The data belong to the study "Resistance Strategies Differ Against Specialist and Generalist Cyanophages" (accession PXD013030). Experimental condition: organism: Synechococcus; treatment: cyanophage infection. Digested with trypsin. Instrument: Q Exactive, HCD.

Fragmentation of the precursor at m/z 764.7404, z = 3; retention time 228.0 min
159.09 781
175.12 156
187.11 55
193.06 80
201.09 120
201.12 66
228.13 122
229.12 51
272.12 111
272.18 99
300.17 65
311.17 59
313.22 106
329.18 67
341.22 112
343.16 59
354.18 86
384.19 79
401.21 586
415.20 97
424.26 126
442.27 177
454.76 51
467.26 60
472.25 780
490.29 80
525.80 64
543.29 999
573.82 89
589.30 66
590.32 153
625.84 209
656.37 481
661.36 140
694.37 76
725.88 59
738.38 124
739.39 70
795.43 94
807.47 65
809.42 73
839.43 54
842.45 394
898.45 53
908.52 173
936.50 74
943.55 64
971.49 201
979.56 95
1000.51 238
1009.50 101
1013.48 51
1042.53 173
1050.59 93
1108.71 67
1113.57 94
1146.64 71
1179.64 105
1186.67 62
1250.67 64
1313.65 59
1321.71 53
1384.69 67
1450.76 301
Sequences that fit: {"VGAITPQQIAAEAAEWLAAPER": 0.99}
Mods: none; Theoretical neutral mass: 2291.1910 Da; Matched intensity: 73%; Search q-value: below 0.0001; Measured neutral mass: 2291.199 Da; Residues the ladder does not order: V1-A3, P6-Q8, P20-E21
Interpreted peaks:
159.09 781 immonium W
175.12 156 y1
187.11 55 n/a
193.06 80 n/a
201.09 120 AE internal
201.12 66 n/a
228.13 122 b3
229.12 51 n/a
272.12 111 AAE internal
272.18 99 WL-CO internal
300.17 65 WL internal
311.17 59 n/a
313.22 106 a4
329.18 67 n/a
341.22 112 b4
343.16 59 AAEA internal
354.18 86 PQQ internal
384.19 79 y3-NH3
401.21 586 y3
415.20 97 n/a
424.26 126 b5-H2O
442.27 177 b5
454.76 51 n/a
467.26 60 PQQI internal
472.25 780 y4
490.29 80 n/a
525.80 64 n/a
543.29 999 y5
573.82 89 n/a
589.30 66 n/a
590.32 153 n/a
625.84 209 n/a
656.37 481 y6
661.36 140 n/a
694.37 76 n/a
725.88 59 n/a
738.38 124 n/a
739.39 70 n/a
795.43 94 b8
807.47 65 n/a
809.42 73 n/a
839.43 54 n/a
842.45 394 y7
898.45 53 n/a
908.52 173 b9
936.50 74 n/a
943.55 64 n/a
971.49 201 y8
979.56 95 b10
1000.51 238 n/a
1009.50 101 n/a
1013.48 51 n/a
1042.53 173 y9
1050.59 93 b11
1108.71 67 n/a
1113.57 94 y10
1146.64 71 n/a
1179.64 105 b12
1186.67 62 n/a
1250.67 64 b13
1313.65 59 y12
1321.71 53 b14
1384.69 67 y13
1450.76 301 b15